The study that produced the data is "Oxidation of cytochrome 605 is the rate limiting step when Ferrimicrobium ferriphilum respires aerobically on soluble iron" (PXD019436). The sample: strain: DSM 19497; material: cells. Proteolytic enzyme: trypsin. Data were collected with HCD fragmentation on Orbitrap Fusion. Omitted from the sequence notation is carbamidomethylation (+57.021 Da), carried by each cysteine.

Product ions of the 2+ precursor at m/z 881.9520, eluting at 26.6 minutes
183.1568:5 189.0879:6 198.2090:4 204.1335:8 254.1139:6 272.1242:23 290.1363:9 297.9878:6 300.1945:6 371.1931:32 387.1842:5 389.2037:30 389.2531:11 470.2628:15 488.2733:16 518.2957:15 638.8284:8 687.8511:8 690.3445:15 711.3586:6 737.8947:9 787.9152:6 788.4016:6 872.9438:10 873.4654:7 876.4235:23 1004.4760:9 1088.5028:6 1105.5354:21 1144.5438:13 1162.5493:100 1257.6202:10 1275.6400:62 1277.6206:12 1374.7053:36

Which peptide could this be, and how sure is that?
STTVVLGTQWGDEGKGK
ID confidence: 99%
Other contenders: none close

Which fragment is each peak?
  189.0879 b2
  204.1335 y2
  272.1242 b3-H2O
  290.1363 b3
  300.1945 TVV internal
  371.1931 b4-H2O
  389.2037 b4
  389.2531 y4
  470.2628 b5-H2O
  488.2733 b5
  518.2957 y5
  687.8511 y13++
  690.3445 y7
  787.9152 y15++
  872.9438 precursor-H2O++
  876.4235 y8
  1004.4760 y9
  1088.5028 y10-NH3
  1105.5354 y10
  1144.5438 y11-H2O
  1162.5493 y11
  1257.6202 y12-H2O
  1275.6400 y12
  1374.7053 y13